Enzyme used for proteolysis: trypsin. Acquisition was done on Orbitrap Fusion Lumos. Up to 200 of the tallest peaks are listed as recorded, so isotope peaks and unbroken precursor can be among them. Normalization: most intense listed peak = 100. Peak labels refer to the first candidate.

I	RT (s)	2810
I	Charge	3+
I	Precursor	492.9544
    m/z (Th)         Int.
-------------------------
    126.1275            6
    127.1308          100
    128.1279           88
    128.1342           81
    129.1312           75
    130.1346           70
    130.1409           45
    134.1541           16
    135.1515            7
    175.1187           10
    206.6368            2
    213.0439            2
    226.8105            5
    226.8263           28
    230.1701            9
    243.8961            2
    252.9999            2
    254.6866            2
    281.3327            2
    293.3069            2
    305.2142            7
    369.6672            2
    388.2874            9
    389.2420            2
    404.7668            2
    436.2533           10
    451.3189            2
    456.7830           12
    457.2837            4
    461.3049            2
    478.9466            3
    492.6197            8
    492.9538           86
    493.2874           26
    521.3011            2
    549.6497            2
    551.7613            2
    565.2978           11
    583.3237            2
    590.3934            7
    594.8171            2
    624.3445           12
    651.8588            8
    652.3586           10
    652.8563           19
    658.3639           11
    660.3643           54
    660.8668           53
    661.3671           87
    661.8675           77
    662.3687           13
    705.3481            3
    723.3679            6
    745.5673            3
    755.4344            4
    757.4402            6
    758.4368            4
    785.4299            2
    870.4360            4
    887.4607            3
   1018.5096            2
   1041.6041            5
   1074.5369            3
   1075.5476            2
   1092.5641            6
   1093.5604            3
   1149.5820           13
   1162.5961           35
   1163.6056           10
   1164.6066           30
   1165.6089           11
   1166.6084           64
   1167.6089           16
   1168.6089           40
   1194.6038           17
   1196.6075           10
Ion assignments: 126.1275 -> tag reporter; 127.1308 -> tag reporter; 128.1279 -> tag reporter; 128.1342 -> tag reporter; 129.1312 -> tag reporter; 130.1346 -> tag reporter; 130.1409 -> tag reporter; 134.1541 -> tag reporter; 135.1515 -> tag reporter; 175.1187 -> y1; 305.2142 -> tag ion; 436.2533 -> b1; 456.7830 -> y5^2; 457.2837 -> y5^2 iso1; 492.9538 -> prec^3; 493.2874 -> prec^3 iso1; 521.3011 -> y6^2; 565.2978 -> b2; 590.3934 -> y2-NH3; 705.3481 -> b4-H2O; 723.3679 -> b4; 870.4360 -> b5; 1041.6041 -> y6
Hits:
1. [+304.2071]-MEGTFK[+304.2071]R: 90%
PTMs: a TMTpro tag on the N-terminus and a TMTpro tag on K6
Formula: C53[13C]14H111N13[15N]4O17S
Calculated monoisotopic mass: 1475.8416 Da
Precursor mass error: -0.1 ppm
Cleavages seen: 5 of 6
Precursor neutral mass: 1475.841 Da